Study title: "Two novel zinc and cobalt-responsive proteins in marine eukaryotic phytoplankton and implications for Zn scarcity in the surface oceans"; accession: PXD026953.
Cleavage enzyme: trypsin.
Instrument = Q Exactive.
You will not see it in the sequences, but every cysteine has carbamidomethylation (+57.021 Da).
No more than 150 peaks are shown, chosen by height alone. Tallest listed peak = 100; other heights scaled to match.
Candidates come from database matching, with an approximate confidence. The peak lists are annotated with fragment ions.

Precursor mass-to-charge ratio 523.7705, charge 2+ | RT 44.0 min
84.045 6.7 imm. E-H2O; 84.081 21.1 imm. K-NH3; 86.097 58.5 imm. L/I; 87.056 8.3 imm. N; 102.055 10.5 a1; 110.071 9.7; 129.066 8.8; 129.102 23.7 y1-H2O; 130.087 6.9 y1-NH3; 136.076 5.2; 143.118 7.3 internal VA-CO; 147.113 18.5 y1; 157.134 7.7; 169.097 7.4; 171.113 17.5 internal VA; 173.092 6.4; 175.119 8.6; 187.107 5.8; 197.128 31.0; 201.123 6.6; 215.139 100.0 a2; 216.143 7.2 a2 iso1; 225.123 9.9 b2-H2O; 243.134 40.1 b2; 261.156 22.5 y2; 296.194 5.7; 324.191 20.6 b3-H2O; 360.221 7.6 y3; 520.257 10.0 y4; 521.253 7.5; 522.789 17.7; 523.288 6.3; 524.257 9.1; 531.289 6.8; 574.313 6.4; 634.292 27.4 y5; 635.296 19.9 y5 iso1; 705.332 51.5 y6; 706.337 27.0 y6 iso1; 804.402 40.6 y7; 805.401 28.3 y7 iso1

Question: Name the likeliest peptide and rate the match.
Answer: EIVANCVNK [0.99]

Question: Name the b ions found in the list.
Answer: b2.

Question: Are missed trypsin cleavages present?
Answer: No missed sites.